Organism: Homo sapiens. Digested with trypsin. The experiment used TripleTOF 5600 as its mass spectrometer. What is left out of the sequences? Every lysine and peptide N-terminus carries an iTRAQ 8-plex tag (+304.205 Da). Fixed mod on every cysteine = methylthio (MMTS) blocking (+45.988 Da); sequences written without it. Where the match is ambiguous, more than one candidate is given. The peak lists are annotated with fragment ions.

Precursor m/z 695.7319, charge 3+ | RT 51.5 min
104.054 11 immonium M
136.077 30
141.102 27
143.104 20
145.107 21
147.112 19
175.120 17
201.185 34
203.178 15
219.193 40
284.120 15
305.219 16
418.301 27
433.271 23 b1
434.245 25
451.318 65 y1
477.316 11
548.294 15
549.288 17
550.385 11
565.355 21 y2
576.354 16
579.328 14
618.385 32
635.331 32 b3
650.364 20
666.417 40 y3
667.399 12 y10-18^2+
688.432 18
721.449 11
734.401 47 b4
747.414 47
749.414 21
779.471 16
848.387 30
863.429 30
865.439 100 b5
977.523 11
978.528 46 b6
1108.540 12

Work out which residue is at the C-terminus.
K, that is, lysine.

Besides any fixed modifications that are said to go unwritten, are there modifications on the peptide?
No, none to report.

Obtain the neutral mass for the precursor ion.
The m/z less the proton mass (1.00728), all multiplied by 3, is 2084.174 Da.

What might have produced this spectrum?
QSDVMIVAGTLTNK
Match confidence: confident

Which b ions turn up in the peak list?
b1, b3, b4, b5 and b6.

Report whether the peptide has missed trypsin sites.
The peptide contains none.

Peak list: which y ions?
y1, y2 and y3.